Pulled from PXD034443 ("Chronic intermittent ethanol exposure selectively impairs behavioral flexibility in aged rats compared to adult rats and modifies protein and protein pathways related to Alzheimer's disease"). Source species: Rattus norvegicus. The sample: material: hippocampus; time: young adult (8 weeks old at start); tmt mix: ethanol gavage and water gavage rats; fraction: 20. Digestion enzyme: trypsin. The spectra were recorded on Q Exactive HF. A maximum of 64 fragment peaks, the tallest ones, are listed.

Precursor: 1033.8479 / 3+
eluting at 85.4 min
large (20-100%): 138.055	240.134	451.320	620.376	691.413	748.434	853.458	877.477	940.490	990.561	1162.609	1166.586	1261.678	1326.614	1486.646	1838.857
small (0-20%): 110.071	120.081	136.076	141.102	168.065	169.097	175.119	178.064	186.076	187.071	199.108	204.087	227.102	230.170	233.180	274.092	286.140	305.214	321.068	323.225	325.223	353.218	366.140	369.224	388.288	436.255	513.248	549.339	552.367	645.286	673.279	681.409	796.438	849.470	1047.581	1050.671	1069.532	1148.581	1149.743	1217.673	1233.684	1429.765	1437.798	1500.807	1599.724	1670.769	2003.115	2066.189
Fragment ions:
451.320 → y1
552.367 → y2
681.409 → y3
796.438 → y4
853.458 → y5
940.490 → y6
1069.532 → y7
1166.586 → y8
1326.614 → y9
1486.646 → y10
1599.724 → y11
1670.769 → y12
1838.857 → y14
436.255 → b1
549.339 → b2
620.376 → b3
691.413 → b4
748.434 → b5
877.477 → b6
990.561 → b7
1047.581 → b8
1162.609 → b9
1261.678 → b10
1429.765 → b12
1500.807 → b13
1148.581 → y8-H2O
1233.684 → a10
141.102 → int(PA-CO)
169.097 → int(PA)
187.071 → int(GE)
199.108 → int(PE-CO)
227.102 → int(PE)
240.134 → int(PAA)
286.140 → int(IGD)
321.068 → int(C[Carbamidomethyl]C[Carbamidomethyl])
353.218 → int(PAAL)
513.248 → int(PAALC[Carbamidomethyl])
673.279 → int(PAALC[Carbamidomethyl]C[Carbamidomethyl])
305.214 → cleaved tag
Sequence: [TMTpro]-MLAAGEIGDVPAALC[Carbamidomethyl]C[Carbamidomethyl]PESGDETK[TMTpro]
Certainty: 99%
Not ruled out: n/a
Mods: a TMTpro tag on the N-terminus, carbamidomethylation on C15, carbamidomethylation on C16 and a TMTpro tag on K24 | Monoisotopic mass: 3098.5220 Da | Explained intensity: 82% | Cleavages seen: 22 of 23 | Measured neutral mass: 3098.522 Da | Order not fixed by the main ion series: P11-A12